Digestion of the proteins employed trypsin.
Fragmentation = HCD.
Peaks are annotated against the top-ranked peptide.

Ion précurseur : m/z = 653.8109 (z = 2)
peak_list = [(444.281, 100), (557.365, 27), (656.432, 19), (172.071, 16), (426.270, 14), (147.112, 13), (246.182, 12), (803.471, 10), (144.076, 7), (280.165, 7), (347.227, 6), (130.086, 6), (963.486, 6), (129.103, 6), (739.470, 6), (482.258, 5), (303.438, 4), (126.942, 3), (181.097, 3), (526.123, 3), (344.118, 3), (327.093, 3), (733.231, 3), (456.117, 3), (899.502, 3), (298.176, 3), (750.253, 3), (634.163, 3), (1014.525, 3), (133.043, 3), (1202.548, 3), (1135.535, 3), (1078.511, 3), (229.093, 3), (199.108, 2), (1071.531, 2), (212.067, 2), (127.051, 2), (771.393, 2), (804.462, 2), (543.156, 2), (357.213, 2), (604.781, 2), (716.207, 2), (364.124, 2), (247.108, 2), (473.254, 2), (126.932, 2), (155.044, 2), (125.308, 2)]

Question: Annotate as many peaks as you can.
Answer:
- 129.103: y1-H2O
- 130.086: y1-NH3
- 133.043: imm. C(cam)
- 144.076: a2
- 147.112: y1
- 155.044: b2-NH3
- 172.071: b2
- 181.097: internal-PT-H2O
- 199.108: internal-PT
- 212.067: b3-NH3
- 229.093: b3
- 246.182: y2
- 280.165: internal-PTV-H2O
- 298.176: internal-PTV
- 327.093: b4-NH3
- 344.118: b4
- 347.227: y3
- 426.270: y4-H2O
- 444.281: y4
- 473.254: y8-H2O^2+
- 482.258: y8^2+
- 557.365: y5
- 634.163: b6-NH3
- 656.432: y6
- 733.231: b7-NH3
- 739.470: y7-CH4SO
- 750.253: b7
- 803.471: y7
- 899.502: y8-CH4SO
- 963.486: y8
- 1014.525: y9-CH4SO
- 1078.511: y9
- 1135.535: y10

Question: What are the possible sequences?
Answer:
1. NGGDC(+57.02)M(+15.99)VLPTVK (almost certain)

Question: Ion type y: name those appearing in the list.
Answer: y1, y2, y3, y4, y5, y6, y7, y8, y9 and y10.

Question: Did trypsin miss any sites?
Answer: Zero.

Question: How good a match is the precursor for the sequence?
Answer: Taking 653.8101 as the calculated m/z, the error equals +1.2 ppm.